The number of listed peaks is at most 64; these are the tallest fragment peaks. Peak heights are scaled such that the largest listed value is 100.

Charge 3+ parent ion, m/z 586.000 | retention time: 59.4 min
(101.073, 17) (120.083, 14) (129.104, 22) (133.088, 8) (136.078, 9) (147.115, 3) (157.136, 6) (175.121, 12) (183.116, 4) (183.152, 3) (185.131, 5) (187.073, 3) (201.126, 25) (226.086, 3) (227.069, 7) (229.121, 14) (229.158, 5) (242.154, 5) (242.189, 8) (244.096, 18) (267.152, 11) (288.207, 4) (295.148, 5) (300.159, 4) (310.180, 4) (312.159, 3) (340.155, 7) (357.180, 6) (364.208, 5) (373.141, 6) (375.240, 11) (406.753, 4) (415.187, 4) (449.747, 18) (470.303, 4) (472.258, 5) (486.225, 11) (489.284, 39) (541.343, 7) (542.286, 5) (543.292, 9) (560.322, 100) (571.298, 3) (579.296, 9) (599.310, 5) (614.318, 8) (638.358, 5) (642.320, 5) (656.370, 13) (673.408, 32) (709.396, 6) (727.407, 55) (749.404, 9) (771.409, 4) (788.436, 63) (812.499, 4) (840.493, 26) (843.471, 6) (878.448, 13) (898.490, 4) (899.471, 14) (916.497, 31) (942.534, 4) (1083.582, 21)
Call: LKLDADAIQDIANSLR
Confidence: 0.99
Elemental formula: C75H130N22O26
Calculated monoisotopic mass: 1754.9527 Da
Protein: Gamma-glutamyl phosphate reductase (proA, A0AB35FXQ0)
Species: Leuconostoc gelidum
Neutral mass: 1754.978 Da
Order not shown by the fragments: L1-K2, L3-D4
Assigned peaks:
101.073: Imm-Q
157.136: AI-CO internal
175.121: y1
183.116: SL-H2O internal
185.131: AI internal
187.073: DA internal
201.126: SL internal
229.121: LD internal
242.154: IQ internal
242.189: b2
244.096: QD internal
288.207: y2
300.159: LDA internal
357.180: IQD internal
364.208: b7^2
373.141: DADA internal
375.240: y3
415.187: LDAD internal
449.747: y8-H2O^2
470.303: b4
472.258: y4-NH3
489.284: y4
541.343: b5
543.292: y5-NH3
560.322: y5
638.358: b6-H2O
656.370: b6
673.408: y6
709.396: b7-H2O
727.407: b7
771.409: y7-NH3
788.436: y7
812.499: a8
840.493: b8
898.490: y8-H2O
899.471: y8-NH3
916.497: y8
1083.582: b10

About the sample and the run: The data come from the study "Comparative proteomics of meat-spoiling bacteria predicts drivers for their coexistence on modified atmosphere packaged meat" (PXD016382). The sample: material: bacterial cells; medium: meat simulation medium; time: exponential growth phase. The sample was digested using trypsin. Instrument: Q Exactive HF-X; fragmentation: HCD.